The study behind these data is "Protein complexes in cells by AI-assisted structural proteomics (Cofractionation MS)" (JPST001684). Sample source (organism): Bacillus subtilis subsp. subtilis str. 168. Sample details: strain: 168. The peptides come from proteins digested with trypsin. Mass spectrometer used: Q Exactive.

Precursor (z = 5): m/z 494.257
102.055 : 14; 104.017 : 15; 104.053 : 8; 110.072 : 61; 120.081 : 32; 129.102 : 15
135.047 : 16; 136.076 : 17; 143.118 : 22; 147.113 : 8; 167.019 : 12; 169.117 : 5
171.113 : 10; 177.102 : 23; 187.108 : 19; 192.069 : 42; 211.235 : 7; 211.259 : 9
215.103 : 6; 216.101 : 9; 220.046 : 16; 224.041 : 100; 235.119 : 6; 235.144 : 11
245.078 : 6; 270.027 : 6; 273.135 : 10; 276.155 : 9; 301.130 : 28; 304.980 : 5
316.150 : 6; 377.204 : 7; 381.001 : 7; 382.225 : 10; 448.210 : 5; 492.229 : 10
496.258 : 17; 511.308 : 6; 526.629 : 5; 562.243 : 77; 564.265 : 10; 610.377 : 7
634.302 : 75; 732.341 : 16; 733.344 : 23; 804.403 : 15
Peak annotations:
ion	m/z
y1	147.11
y2	276.16
y3	377.20
y4	492.23
b2	171.11
y1-18	129.10
a2	143.12
imm. E	102.06
imm. Y	136.08
Possible peptides:
- VAPYLNSLVQDDITIGIYDTEK (confidence 60%)